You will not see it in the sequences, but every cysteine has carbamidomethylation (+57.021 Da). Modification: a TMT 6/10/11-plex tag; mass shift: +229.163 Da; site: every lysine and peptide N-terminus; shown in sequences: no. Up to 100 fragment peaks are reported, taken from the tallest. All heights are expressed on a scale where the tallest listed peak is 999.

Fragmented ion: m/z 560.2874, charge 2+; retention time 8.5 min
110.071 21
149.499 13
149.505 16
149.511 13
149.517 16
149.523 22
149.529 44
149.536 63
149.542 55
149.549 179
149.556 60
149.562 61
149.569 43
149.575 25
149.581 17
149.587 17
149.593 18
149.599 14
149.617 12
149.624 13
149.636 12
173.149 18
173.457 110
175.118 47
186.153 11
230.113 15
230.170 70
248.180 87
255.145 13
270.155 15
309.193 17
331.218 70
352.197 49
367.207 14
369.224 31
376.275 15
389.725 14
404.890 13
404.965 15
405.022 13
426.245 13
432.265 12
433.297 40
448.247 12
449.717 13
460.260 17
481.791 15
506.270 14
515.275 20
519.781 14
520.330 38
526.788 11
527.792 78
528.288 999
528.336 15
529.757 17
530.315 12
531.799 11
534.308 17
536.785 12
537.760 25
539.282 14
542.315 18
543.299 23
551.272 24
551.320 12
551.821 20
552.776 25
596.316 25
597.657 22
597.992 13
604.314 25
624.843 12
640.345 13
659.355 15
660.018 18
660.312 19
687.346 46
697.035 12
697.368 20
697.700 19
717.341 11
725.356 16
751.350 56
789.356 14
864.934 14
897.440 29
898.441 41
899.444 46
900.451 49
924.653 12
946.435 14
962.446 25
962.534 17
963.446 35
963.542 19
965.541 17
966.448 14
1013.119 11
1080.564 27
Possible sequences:
1. TEGSM(ox)PPR | 90%
Modifications: oxidation on M5 | Formula: C43[13C]4H79N12[15N]O16S | Calculated mass: 1118.5593 Da | Error: +0.8 ppm | Intensity explained: 41% | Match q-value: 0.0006 | Precursor neutral mass: 1118.560 Da | Residues whose order the peaks leave open: G3-S4
Annotated peaks: 175.118 = y1, 369.224 = y3, 660.312 = y6, 789.356 = y7, 331.218 = b1, 460.260 = b2, 604.314 = b4, 751.350 = b5, 255.145 = y2-NH3, 352.197 = y3-NH3, 596.316 = y6-CH4SO, 725.356 = y7-CH4SO, 687.346 = b5-CH4SO, 432.265 = a2, 528.288 = precursor-CH4SO++, 230.170 = cleaved tag

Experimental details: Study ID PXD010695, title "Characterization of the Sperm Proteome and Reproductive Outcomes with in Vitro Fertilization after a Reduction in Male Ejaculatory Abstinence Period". Sample source (organism): Homo sapiens. Conditions of this sample: material: sperm from semen; clinical group: normal. Proteins were cut into peptides with trypsin. Tandem mass spectra were obtained on Orbitrap Fusion by means of HCD fragmentation.